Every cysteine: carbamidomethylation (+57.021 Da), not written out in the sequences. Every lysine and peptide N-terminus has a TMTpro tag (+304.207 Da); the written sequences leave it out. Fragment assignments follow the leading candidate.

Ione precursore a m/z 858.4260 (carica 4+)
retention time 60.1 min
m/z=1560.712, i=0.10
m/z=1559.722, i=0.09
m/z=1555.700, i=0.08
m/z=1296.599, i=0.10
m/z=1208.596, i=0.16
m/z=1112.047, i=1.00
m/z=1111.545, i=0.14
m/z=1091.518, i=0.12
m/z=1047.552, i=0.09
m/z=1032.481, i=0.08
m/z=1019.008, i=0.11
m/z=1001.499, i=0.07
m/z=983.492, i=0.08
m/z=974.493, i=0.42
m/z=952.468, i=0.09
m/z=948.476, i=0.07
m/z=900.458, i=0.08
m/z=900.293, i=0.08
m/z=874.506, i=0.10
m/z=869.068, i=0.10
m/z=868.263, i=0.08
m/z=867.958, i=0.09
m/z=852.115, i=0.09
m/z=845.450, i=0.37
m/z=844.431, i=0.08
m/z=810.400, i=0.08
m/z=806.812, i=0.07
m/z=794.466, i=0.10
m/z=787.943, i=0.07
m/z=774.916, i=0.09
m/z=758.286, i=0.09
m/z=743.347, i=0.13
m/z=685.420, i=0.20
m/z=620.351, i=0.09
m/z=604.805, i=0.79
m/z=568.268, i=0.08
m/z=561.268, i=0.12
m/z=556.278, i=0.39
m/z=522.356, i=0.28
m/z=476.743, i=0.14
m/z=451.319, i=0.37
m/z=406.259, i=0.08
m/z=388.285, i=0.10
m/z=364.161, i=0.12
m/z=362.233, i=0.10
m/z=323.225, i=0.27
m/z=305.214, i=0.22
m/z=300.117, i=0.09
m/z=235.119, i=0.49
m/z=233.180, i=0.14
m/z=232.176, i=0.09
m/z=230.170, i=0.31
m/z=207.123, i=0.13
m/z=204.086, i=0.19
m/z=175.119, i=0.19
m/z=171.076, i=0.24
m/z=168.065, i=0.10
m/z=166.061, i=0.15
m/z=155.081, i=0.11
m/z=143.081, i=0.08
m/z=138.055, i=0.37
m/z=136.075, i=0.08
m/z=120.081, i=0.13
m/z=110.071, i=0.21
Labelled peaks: 110.071 (imm(H)) | 136.075 (imm(Y)) | 143.081 (internal AA) | 207.123 (internal PH-CO) | 235.119 (internal PH) | 305.214 (tag ion) | 364.161 (internal PHE) | 406.259 (b1) | 451.319 (y1) | 522.356 (y2) | 556.278 (y6(2+)) | 604.805 (y7(2+)) | 685.420 (y3) | 758.286 (internal PHECYA) | 787.943 (b8(2+)) | 845.450 (y4) | 867.958 (b9(2+)) | 900.458 (b5) | 974.493 (y5) | 983.492 (b11(2+)) | 1019.008 (b12(2+)) | 1111.545 (y6) | 1112.047 (b14(2+)) | 1208.596 (y7)
Proposed peptides:
* TYETTLEKCCAAADPHECYAK: 0.99
PTMs: only the fixed ones
Calculated monoisotopic mass: 3429.6825 Da
Precursor error: -2.2 ppm
Explained intensity: 55%
Cleavages seen: 13 of 20
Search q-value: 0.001
Source protein: Albumin (ALB, P02768)
Position in protein: 376-396
Protein's organism: Homo sapiens
Measured neutral mass: 3429.675 Da
Order not shown by the fragments: Y2-T5, L6-K8, C10-A11, A13-D14

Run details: Species: Homo sapiens. The enzyme used for digestion was trypsin. Fragmentation by HCD; spectra measured on Orbitrap Exploris 480.